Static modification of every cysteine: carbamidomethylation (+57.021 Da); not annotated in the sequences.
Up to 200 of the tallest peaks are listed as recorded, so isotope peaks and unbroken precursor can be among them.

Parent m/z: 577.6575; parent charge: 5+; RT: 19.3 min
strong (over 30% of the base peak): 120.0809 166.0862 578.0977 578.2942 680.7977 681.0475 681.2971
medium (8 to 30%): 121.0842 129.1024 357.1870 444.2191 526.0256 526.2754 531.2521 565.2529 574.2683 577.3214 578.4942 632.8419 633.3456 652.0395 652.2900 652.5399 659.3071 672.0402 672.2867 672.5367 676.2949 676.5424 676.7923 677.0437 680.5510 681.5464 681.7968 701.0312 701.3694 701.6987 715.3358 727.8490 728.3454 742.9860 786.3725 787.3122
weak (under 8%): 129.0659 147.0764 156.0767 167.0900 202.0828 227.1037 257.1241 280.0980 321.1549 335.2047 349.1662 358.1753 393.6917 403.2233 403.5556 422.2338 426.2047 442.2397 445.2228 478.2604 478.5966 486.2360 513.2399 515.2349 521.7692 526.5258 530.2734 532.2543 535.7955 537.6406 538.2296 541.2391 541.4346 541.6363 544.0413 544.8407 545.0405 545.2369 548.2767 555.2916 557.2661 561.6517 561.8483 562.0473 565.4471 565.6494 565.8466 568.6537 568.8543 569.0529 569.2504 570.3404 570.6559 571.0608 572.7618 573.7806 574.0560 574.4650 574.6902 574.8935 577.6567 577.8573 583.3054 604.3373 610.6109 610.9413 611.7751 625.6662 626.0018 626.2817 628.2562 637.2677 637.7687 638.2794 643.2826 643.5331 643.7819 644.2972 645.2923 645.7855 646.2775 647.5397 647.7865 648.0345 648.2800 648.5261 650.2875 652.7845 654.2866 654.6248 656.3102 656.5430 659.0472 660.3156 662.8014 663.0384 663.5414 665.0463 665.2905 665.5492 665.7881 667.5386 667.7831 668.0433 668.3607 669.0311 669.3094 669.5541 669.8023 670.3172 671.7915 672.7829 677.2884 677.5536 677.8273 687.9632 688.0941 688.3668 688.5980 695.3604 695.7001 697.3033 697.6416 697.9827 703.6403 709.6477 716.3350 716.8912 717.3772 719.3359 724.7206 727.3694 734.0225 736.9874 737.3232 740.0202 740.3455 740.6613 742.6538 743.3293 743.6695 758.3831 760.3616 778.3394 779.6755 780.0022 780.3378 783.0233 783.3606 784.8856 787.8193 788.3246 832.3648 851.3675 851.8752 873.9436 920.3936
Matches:
#1 RAESSQTCHSEQGDKKMEEKNSGNF (very high, 99%)
Monoisotopic mass: 2883.2512 Da | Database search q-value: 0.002 | Protein match: ATP-dependent DNA helicase Q1 (RECQL, P46063) | Protein positions: 599-623
Fragment ions: 120.0809 [immonium F] | 121.0842 [immonium F isotope] | 166.0862 [y1] | 167.0900 [y1 isotope] | 257.1241 [b5-H2O++] | 321.1549 [b6-H2O++] | 357.1870 [b3] | 426.2047 [b4-H2O] | 444.2191 [b4] | 445.2228 [b4 isotope] | 513.2399 [b5-H2O] | 531.2521 [b5] | 532.2543 [b5 isotope] | 538.2296 [y5] | 574.0560 [precursor-H2O^5] | 577.6567 [precursor^5] | 577.8573 [precursor^5 isotope] | 610.6109 [b16+++] | 610.9413 [b16+++ isotope] | 628.2562 [b11-H2O++] | 637.2677 [b11++] | 637.7687 [b11++ isotope] | 654.2866 [b17+++] | 654.6248 [b17+++ isotope] | 656.3102 [y11++] | 659.3071 [b6] | 660.3156 [b6 isotope] | 697.3033 [b18+++] | 697.6416 [b18+++ isotope] | 742.6538 [y19+++] | 742.9860 [y19+++ isotope] | 760.3616 [b7] | 778.3394 [y7-NH3] | 783.0233 [b20+++] | 783.3606 [b20+++ isotope] | 787.3122 [b14++] | 787.8193 [b14++ isotope] | 788.3246 [b14++ 2nd isotope] | 851.3675 [b15++] | 851.8752 [b15++ isotope] | 920.3936 [b8]

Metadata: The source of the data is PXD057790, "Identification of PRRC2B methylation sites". The sample was obtained from Homo sapiens. Recorded for this sample: strain: HEK 293T; extract: chymotrypsin digest. enzyme=chymotrypsin. Mass spectrometer Q Exactive, fragmentation HCD.